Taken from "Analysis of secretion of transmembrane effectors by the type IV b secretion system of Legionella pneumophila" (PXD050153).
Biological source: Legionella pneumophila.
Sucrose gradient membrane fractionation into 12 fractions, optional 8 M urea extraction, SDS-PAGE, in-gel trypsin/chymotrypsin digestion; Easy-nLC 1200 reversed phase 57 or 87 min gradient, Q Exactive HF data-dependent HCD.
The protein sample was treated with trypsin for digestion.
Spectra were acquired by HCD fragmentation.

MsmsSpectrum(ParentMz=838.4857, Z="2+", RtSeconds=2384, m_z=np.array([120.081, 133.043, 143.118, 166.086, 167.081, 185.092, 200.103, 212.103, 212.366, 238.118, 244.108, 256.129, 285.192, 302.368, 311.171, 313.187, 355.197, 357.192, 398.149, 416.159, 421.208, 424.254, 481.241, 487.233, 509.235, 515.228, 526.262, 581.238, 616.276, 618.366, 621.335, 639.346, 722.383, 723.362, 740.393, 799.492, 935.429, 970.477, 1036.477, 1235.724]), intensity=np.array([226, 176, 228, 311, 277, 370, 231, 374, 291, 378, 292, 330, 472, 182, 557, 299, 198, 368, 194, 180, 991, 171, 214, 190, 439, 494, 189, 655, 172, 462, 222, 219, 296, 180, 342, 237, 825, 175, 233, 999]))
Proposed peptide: AAGIQPPIEPITVELK (70%)
Peak annotations:
200.103 b3
285.192 a4
313.187 b4
618.366 y11^2
799.492 y7
1235.724 y11